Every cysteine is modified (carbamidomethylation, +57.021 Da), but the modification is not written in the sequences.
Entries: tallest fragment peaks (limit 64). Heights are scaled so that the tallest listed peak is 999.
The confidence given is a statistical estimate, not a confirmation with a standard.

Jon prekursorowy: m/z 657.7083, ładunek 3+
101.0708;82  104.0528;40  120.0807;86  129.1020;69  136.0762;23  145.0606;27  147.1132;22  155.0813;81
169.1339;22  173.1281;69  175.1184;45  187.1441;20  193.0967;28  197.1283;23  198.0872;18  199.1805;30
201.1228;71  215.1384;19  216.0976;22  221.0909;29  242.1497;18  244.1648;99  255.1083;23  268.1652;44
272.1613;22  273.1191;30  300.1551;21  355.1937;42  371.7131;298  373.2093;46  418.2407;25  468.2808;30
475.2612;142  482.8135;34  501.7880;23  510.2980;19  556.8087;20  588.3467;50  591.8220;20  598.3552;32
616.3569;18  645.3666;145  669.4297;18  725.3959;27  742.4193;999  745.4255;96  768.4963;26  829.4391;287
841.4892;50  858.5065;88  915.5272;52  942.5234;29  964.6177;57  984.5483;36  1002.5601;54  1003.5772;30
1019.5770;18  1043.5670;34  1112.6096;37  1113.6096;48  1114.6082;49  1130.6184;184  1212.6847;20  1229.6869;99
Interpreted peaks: 101.0708 is imm. Q | 120.0807 is imm. F | 145.0606 is GS internal | 155.0813 is PG internal | 169.1339 is b3-H2O 2+ | 175.1184 is y1 | 197.1283 is VP internal | 198.0872 is SQ-H2O internal | 216.0976 is SQ internal | 255.1083 is GSQ-H2O internal | 268.1652 is PGL internal | 273.1191 is GSQ internal | 371.7131 is y8 2+ | 418.2407 is y4 | 475.2612 is y5 | 501.7880 is b9 2+ | 556.8087 is b10-H2O 2+ | 588.3467 is y6 | 598.3552 is b5 | 645.3666 is y7 | 725.3959 is y8-NH3 | 742.4193 is y8 | 745.4255 is b6 | 841.4892 is y9 | 858.5065 is b7 | 915.5272 is b8 | 984.5483 is b9-H2O | 1002.5601 is b9 | 1112.6096 is b10-H2O | 1113.6096 is b10-H2O M+1 | 1130.6184 is b10 | 1229.6869 is b11
Proposed peptide: KLLDQFLGSQVPGLGGSVR
Confidence: high
Molecular formula: C88H147N25O26 | Mass error: +4.1 ppm | Share of listed intensity explained: 69% | Bonds covered: 12 of 18 | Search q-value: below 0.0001 | Measured neutral mass: 1970.103 Da
Likely also present: SLATLPSLDELR, charge 2, m/z 657.87; its peaks: 201.1228 is b2 | 272.1613 is b3 | 373.2093 is b4 | 829.4391 is y7 | 942.5234 is y8 | 1043.5670 is y9 | 1114.6082 is y10

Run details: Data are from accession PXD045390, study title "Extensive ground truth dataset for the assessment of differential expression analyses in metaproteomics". Protein cleavage by trypsin. Which instrument and fragmentation? Orbitrap Exploris 480 and HCD.